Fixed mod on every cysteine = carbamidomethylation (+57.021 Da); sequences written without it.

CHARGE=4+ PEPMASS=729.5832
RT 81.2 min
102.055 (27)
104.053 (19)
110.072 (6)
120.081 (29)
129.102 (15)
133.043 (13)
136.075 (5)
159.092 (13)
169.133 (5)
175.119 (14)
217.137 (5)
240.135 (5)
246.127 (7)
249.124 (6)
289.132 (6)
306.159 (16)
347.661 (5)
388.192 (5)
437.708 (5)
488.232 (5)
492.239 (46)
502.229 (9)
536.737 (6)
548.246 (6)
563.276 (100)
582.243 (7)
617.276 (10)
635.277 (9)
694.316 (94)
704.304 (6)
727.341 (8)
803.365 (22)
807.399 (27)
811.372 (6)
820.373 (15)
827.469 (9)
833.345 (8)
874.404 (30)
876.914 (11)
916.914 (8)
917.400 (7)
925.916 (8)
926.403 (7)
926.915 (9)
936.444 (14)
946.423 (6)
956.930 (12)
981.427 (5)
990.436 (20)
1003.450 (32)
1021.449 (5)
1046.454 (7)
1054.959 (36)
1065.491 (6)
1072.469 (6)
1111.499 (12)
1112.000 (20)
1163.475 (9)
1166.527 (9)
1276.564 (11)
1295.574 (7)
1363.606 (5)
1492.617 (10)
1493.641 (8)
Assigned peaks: 175.119 is y1; 306.159 is y2; 492.239 is y3; 563.276 is y4; 694.316 is y5; 347.661 is y5 2+; 807.399 is y6; 936.444 is y7; 1065.491 is y8; 1166.527 is y9; 1295.574 is y10; 820.373 is y13 2+; 876.914 is y14 2+; 956.930 is y15 2+; 1021.449 is y16 2+; 548.246 is b4; 635.277 is b5; 803.365 is b7; 874.404 is b8; 437.708 is b8 2+; 1003.450 is b9; 502.229 is b9 2+; 1163.475 is b10; 582.243 is b10 2+; 1276.564 is b11; 1363.606 is b12; 1492.617 is b13; 925.916 is b16 2+; 990.436 is b17 2+; 1054.959 is b18 2+; 1111.499 is b19 2+; 289.132 is y2-NH3; 811.372 is y13-H2O 2+; 916.914 is b16-H2O 2+; 917.400 is b16-NH3 2+; 981.427 is b17-H2O 2+; 1046.454 is b18-NH3 2+; 249.124 is a2; 240.135 is int. PAA; 488.232 is int. EKET; 102.055 is imm. E; 104.053 is imm. M; 120.081 is imm. F; 133.043 is imm. C(cam); 159.092 is imm. W; 1112.000 is b19 2+ iso1
Candidates, best first:
* FEDRSPAAECLSEKETEELMAWMR	99%
Mods: only the fixed ones | Chemical formula: C123H191N33O43S3 | Precursor mass error: +3.5 ppm | Share of listed intensity explained: 86% | Backbone bonds with an ion: 19 of 23

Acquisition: The sample is from Homo sapiens. Sample details: extract: whole proteome; method: triplex SILAC (light/medium/heavy), basic reversed-phase fractionation, Q Exactive; silac mix: light lenalidomide 1 uM, medium lenalidomide 10 uM, heavy DMSO; fraction: 04. Proteolysis was carried out with trypsin. Dissociation method: HCD.